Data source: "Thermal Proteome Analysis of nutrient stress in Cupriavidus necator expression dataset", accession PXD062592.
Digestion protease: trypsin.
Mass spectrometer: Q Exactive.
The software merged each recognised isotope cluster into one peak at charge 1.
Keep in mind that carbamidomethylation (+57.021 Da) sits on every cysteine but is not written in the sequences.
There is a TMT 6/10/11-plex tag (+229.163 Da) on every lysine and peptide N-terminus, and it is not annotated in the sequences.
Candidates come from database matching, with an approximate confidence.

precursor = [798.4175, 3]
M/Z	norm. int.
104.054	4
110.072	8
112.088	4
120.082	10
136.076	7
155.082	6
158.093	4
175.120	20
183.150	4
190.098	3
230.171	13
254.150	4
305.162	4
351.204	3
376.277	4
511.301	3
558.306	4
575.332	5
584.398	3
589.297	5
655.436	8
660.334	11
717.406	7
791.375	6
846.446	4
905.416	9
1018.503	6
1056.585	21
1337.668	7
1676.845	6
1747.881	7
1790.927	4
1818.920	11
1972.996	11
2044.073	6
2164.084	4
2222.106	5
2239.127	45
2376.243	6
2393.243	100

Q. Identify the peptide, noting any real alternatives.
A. GNGMAMNLYRPIEAAPGVFR (99%)

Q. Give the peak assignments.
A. immonium M 104.054, immonium R-NH3 112.088, immonium F 120.082, immonium Y 136.076, int PG 155.082, y1-NH3 158.093, y1 175.120, cleaved tag 230.171, int PGV 254.150, y2-NH3 305.162, y5-NH3 558.306, y5 575.332, b4 589.297, b5 660.334, y7 717.406, b6 791.375, y8 846.446, b7 905.416, b8 1018.503, y10 1056.585, b10 1337.668, b13 1676.845, b14 1747.881, a15 1790.927, b15 1818.920, b17 1972.996, prec 2393.243